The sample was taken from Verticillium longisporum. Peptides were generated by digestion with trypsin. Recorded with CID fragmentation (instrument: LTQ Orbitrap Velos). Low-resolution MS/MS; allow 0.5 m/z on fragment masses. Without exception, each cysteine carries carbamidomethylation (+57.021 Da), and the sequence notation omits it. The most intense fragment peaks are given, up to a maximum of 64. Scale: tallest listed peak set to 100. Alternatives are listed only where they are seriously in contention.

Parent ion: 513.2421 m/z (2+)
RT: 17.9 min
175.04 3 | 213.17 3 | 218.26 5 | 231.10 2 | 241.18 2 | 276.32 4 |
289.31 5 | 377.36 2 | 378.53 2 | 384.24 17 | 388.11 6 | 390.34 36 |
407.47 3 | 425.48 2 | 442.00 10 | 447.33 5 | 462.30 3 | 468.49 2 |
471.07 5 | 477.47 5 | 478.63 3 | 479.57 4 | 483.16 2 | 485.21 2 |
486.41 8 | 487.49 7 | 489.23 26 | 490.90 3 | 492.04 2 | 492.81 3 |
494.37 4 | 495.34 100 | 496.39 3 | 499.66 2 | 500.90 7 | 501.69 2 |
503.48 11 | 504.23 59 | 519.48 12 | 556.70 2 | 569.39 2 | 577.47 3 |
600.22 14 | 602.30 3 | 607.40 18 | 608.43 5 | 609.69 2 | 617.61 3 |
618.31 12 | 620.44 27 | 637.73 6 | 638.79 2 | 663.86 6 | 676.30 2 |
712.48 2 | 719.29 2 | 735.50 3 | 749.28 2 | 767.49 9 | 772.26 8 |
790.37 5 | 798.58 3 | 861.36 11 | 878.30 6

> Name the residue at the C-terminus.
It is lysine (K).

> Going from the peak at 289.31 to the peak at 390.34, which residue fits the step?
The match is threonine (T): gap 101.03, residue mass 101.05.

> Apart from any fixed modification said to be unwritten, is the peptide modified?
No modification to report.

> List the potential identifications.
EEFTETAAK, probability 0.99

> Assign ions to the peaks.
218.26 -> y2, 241.18 -> b2-H2O, 289.31 -> y3, 384.24 -> y7^2, 390.34 -> y4, 489.23 -> b4-H2O, 504.23 -> parent-H2O^2, 519.48 -> y5, 618.31 -> b5-H2O, 620.44 -> y6, 719.29 -> b6-H2O, 767.49 -> y7, 790.37 -> b7-H2O, 861.36 -> b8-H2O

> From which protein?
DUF8004 domain-containing protein (BN1723_001338, A0A0G4NP20), residues 1306 to 1314; number of other genes with the same peptide: 1.

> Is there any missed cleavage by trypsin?
No.